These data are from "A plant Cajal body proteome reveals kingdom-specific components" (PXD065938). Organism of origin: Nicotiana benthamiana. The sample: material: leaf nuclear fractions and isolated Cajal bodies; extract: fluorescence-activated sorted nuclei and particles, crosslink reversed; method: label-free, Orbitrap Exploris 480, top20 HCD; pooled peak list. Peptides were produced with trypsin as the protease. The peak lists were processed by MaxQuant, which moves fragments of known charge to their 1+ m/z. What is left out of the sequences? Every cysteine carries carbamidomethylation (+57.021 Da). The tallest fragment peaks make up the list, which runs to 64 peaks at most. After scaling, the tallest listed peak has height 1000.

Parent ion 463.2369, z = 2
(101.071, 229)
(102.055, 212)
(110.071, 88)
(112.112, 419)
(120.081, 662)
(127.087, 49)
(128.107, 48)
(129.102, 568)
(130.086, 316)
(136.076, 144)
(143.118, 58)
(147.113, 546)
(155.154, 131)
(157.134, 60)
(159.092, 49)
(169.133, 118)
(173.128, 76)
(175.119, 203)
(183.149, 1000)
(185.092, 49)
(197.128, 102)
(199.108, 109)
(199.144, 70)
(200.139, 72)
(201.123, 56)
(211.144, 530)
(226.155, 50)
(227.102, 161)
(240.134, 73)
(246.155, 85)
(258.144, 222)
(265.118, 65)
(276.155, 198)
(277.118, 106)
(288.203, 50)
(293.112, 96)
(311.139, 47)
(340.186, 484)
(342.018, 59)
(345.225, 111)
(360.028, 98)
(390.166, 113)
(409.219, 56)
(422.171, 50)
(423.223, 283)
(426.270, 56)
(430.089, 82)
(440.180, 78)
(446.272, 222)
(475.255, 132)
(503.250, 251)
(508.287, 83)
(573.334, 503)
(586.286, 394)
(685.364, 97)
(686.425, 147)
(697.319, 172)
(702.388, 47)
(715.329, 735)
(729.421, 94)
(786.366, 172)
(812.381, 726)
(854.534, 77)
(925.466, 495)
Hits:
- [+26.0157]-LAEYFEK	85%
Modified residues: an acetaldehyde adduct on the N-terminus
Theoretical neutral mass: 924.4593 Da
Error: -0.0 ppm
Cleavages seen: 6 of 6
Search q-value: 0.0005
Precursor neutral mass: 924.459 Da
Order not shown by the fragments: none
Identified fragments: y1 = 147.113 | y2 = 276.155 | y3 = 423.223 | y4 = 586.286 | y5 = 715.329 | y6 = 786.366 | b2 = 211.144 | b3 = 340.186 | b4 = 503.250 | y1-H2O = 129.102 | y1-NH3 = 130.086 | y2-H2O = 258.144 | y5-H2O = 697.319 | a1 = 112.112 | a2 = 183.149 | a4 = 475.255 | precursor = 925.466 | internal-EY-CO = 265.118 | internal-FE = 277.118 | internal-EY = 293.112 | internal-YF = 311.139 | internal-EYF-H2O = 422.171 | internal-EYF = 440.180 | imm E = 102.055 | imm F = 120.081 | imm Y = 136.076